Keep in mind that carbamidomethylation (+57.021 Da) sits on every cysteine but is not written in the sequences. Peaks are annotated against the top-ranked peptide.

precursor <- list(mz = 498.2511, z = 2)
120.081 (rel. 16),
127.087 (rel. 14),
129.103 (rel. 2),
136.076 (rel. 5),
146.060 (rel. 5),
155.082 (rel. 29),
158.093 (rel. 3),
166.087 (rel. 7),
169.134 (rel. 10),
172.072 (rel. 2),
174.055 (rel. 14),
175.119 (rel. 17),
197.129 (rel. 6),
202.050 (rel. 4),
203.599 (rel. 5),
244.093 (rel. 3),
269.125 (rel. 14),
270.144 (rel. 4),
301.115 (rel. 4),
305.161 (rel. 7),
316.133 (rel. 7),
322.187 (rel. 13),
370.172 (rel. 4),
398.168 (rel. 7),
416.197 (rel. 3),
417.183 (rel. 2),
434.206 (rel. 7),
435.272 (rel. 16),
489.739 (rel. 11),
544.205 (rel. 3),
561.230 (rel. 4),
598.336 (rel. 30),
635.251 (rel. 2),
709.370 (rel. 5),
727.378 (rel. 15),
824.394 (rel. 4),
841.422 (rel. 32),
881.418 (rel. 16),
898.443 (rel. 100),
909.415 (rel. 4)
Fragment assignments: 175.119 is y1, 322.187 is y2, 435.272 is y3, 598.336 is y4, 727.378 is y5, 841.422 is y6, 898.443 is y7, 155.082 is b2, 269.125 is b3, 398.168 is b4, 561.230 is b5, 158.093 is y1-NH3, 305.161 is y2-NH3, 709.370 is y5-H2O, 824.394 is y6-NH3, 881.418 is y7-NH3, 544.205 is b5-NH3, 127.087 is a2, 370.172 is a4, 489.739 is precursor-NH3^2+, 172.072 is GN internal, 244.093 is NE internal, 301.115 is GNE internal, 120.081 is immonium F, 136.076 is immonium Y
Candidates, best first:
* PGNEYIFR 0.99
Precursor mass error: +0.4 ppm
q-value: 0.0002
Protein: Titin (TTN, Q8WZ42)
Organism: Homo sapiens
Neutral mass: 994.488 Da
Order not fixed by the main ion series: none

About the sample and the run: Sample origin: Homo sapiens. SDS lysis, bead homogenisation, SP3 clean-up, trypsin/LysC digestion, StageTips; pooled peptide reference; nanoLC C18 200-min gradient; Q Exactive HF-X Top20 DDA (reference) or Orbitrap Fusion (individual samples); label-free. Sample details: run type: pooled QC; method: Q Exactive HF-X, label-free data-dependent acquisition, unfractionated. Proteolytic enzyme: trypsin. The method of fragmentation was HCD.